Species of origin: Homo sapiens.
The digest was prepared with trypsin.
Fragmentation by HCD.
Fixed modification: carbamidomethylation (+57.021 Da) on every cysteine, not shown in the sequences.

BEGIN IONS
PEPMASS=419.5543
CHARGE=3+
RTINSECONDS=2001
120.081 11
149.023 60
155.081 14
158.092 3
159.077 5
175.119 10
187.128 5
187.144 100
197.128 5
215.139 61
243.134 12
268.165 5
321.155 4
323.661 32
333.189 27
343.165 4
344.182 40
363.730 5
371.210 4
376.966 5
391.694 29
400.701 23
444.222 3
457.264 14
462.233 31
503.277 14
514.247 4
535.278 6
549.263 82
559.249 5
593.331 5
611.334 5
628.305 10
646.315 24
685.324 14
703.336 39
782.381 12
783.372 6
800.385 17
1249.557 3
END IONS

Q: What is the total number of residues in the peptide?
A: Peptide length = 12 residues.

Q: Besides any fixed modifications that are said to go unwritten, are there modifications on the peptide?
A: Negative.

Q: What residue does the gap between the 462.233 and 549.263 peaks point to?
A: The residue mass of serine (S) is 87.032, which matches the gap of 87.030.

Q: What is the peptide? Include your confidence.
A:
1. TLELPGPSETGR	99%

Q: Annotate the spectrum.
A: 175.119 y1, 333.189 y3, 462.233 y4, 549.263 y5, 646.315 y6, 323.661 y6^2, 703.336 y7, 800.385 y8, 400.701 y8^2, 215.139 b2, 344.182 b3, 457.264 b4, 611.334 b6, 158.092 y1-NH3, 444.222 y4-H2O, 628.305 y6-H2O, 685.324 y7-H2O, 343.165 y7-H2O^2, 782.381 y8-H2O, 783.372 y8-NH3, 391.694 y8-H2O^2, 197.128 b2-H2O, 593.331 b6-H2O, 187.144 a2, 155.081 internal-PG, 159.077 internal-TG, 243.134 internal-LE, 268.165 internal-LPG

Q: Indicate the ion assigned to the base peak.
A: Ion: a2. m/z: 187.144. Corresponds to the first 2 residues (TL), charge 1+, minus CO.

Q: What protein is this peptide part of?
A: Zinc finger and BTB domain-containing protein 44 (ZBTB44, Q8NCP5), residues 253 to 264.

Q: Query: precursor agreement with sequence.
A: Theory gives m/z 419.5542; the error is then +0.2 ppm.